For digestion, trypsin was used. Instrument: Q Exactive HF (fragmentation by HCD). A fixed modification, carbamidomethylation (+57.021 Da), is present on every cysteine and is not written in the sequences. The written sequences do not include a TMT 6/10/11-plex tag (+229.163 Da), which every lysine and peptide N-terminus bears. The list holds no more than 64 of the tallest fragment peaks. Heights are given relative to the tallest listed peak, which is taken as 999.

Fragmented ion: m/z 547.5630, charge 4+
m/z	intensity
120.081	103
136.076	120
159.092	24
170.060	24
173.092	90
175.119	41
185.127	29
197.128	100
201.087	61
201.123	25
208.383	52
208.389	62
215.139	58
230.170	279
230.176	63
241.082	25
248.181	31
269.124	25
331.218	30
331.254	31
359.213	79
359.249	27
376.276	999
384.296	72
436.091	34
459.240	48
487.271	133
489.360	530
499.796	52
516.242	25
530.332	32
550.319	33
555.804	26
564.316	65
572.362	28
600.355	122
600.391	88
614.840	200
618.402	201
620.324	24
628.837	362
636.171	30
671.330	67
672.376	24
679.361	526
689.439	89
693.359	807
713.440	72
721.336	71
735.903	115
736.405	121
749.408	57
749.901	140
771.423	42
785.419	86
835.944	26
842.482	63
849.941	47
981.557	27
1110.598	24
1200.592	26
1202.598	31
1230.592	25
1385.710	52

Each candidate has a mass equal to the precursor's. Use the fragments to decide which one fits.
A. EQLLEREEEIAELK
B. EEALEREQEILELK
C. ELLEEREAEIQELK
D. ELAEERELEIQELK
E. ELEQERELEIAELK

Answer: A, EQLLEREEEIAELK.

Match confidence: 99%
Annotation: y1 376.276, y2 489.360, y3 618.402, y4 689.439, b1 359.213, b2 487.271, b3 600.355, b4 713.440, b5 842.482, b6++ 499.796, b7++ 564.316, b8++ 628.837, b9 1385.710, b9++ 693.359, b10++ 749.901, b11++ 785.419, b12++ 849.941, y1-NH3 359.249, y3-H2O 600.391, b6-NH3 981.557, b7-NH3 1110.598, b7-NH3++ 555.804, b8-NH3++ 620.324, a1 331.218, a3 572.362, AE-CO internal 173.092, IA internal 185.127, AE internal 201.087, cleaved tag 230.170